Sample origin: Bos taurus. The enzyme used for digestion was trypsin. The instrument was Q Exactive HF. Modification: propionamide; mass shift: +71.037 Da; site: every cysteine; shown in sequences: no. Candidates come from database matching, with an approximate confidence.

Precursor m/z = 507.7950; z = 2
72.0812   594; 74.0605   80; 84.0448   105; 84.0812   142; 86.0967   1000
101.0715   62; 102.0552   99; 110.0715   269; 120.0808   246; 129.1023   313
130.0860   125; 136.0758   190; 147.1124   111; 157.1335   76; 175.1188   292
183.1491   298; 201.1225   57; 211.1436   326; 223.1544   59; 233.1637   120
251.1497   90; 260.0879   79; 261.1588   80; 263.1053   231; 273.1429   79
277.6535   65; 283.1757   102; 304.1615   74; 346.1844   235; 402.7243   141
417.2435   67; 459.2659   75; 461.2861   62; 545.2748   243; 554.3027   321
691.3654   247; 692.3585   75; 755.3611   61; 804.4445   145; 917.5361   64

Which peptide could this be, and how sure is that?
PLLHHIER, 99%

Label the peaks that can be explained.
[(86.10, "immonium L/I"), (211.14, "b(2)"), (554.30, "y(4)"), (183.15, "a(2)"), (175.12, "y(1)"), (110.07, "immonium H"), (691.37, "y(5)"), (346.18, "y(5)(2+)"), (804.44, "y(6)"), (402.72, "y(6)(2+)"), (84.04, "immonium E-H2O"), (102.06, "immonium E"), (251.15, "int. LH"), (459.27, "y(7)(2+)"), (304.16, "y(2)"), (417.24, "y(3)"), (277.65, "y(4)(2+)"), (917.54, "y(7)"), (461.29, "b(4)"), (223.15, "int. LH-CO")]